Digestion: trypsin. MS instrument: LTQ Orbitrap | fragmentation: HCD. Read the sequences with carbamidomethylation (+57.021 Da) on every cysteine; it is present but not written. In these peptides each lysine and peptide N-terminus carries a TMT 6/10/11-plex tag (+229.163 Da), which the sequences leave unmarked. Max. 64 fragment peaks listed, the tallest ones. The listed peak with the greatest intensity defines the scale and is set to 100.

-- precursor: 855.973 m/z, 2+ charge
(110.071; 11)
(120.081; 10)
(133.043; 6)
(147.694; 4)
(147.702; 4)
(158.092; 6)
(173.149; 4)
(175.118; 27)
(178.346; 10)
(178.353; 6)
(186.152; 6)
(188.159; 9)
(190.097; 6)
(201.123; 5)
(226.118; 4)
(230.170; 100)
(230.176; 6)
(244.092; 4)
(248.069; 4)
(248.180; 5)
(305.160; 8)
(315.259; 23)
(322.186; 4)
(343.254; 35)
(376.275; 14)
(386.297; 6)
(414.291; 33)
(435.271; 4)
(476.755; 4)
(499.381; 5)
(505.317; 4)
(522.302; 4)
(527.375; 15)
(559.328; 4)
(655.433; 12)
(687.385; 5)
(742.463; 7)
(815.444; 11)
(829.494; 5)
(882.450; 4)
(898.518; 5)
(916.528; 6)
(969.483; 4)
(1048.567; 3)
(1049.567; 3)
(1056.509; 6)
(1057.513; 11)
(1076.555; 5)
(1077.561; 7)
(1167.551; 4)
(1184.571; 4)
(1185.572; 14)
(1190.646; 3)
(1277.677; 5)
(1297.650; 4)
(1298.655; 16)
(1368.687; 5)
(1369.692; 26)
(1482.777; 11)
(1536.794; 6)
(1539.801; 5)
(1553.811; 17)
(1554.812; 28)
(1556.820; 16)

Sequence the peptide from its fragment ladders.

From precursor m/z 855.973 and charge 2+, the neutral mass comes to 1709.931 Da.

Starting from water plus a proton (19.018), the y series reads from the C-terminus:
y1 175.118: +156.100 = R
y2 322.186: +147.068 = F
y3 435.271: +113.085 = L/I
y4 522.302: +87.031 = S
y ion 882.450: +360.148 = residues left unassigned
y ion 969.483: +87.033 = S
y ion 1056.509: +87.026 = S
y ion 1184.571: +128.062 = Q
y ion 1297.650: +113.079 = L/I
y ion 1368.687: +71.037 = A
What is left from the last y ion to MH+: 342.25 = L/I with the terminal +229.16

The b series goes from the N-terminus, and its starting value is a proton (1.007):
b1 343.254: +342.247 = L/I with the terminal +229.16
b2 414.291: +71.037 = A
b3 527.375: +113.084 = L/I
b4 655.433: +128.058 = Q
b5 742.463: +87.030 = S
b6 829.494: +87.031 = S
b7 916.528: +87.034 = S
b8 1076.555: +160.027 = C(+57.02)

Joining the ladders at b 1076.555 and y 522.302: 113.09 = L/I

For the matched peptide, LALQSSSCLSLFR, the calculated mass is 1709.934 Da. These steps cannot tell L from I.

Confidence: near certain
Peak assignments: {"y(1)+": 175.12, "y(2)+": 322.19, "y(3)+": 435.27, "y(4)+": 522.30, "y(7)+": 882.45, "y(8)+": 969.48, "y(9)+": 1056.51, "y(10)+": 1184.57, "y(11)+": 1297.65, "y(12)+": 1368.69, "b(1)+": 343.25, "b(2)+": 414.29, "b(3)+": 527.38, "b(4)+": 655.43, "b(5)+": 742.46, "b(6)+": 829.49, "b(7)+": 916.53, "b(8)+": 1076.56, "y(1)-NH3+": 158.09, "y(2)-NH3+": 305.16, "y(10)-NH3+": 1167.55, "b(7)-H2O+": 898.52, "a(1)+": 315.26, "a(2)+": 386.30, "a(3)+": 499.38, "a(8)+": 1048.57, "imm(F)": 120.08, "imm(C(cam))": 133.04, "intact tag": 230.17, "a(8)+ 13C": 1049.57}